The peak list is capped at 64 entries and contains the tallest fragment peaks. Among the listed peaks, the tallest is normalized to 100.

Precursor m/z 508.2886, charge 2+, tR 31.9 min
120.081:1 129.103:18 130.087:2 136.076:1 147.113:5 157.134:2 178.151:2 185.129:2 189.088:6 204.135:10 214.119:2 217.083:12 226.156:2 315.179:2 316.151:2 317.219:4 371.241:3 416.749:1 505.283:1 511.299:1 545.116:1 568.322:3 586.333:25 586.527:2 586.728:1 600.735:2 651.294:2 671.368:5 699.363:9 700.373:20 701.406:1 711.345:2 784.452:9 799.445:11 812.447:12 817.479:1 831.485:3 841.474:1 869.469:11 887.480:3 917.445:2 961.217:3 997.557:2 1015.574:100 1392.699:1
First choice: GTRPVGMLGK
Confidence: 99%
Lower-ranked matches: n/a
Modified residues: none | Elemental formula: C43H78N14O12S | Calculated mass: 1014.5644 Da | Share of listed intensity explained: 63% | Bond coverage: 6 of 9 | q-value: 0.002 | From protein: Pre-mRNA-splicing factor RBM22 (RBM22, Q9NW64) | Taxon: Homo sapiens | Observed mass: 1014.563 Da | Residues whose order the peaks leave open: G1-R3, P4-V5
Annotated peaks:
120.081 1 unknown
129.103 18 y1-H2O
130.087 2 y1-NH3
136.076 1 unknown
147.113 5 y1
157.134 2 unknown
178.151 2 unknown
185.129 2 unknown
189.088 6 unknown
204.135 10 y2
214.119 2 unknown
217.083 12 unknown
226.156 2 unknown
315.179 2 b3
316.151 2 unknown
317.219 4 y3
371.241 3 unknown
416.749 1 unknown
505.283 1 y5
511.299 1 b5
545.116 1 unknown
568.322 3 b6
586.333 25 unknown
586.527 2 unknown
586.728 1 unknown
600.735 2 unknown
651.294 2 unknown
671.368 5 a7
699.363 9 b7
700.373 20 unknown
701.406 1 y7
711.345 2 unknown
784.452 9 a8
799.445 11 unknown
812.447 12 b8
817.479 1 unknown
831.485 3 unknown
841.474 1 a9
869.469 11 b9
887.480 3 unknown
917.445 2 unknown
961.217 3 unknown
997.557 2 unknown
1015.574 100 parent
1392.699 1 unknown

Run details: The sample derives from Homo sapiens. The sample: strain: ECN90 beta-cell line; material: pancreatic beta cells; treatment: interferon-alpha; fraction: even HPLC fractions pool. The analysis was done without digesting the sample with a protease. Spectrometer: Q Exactive HF.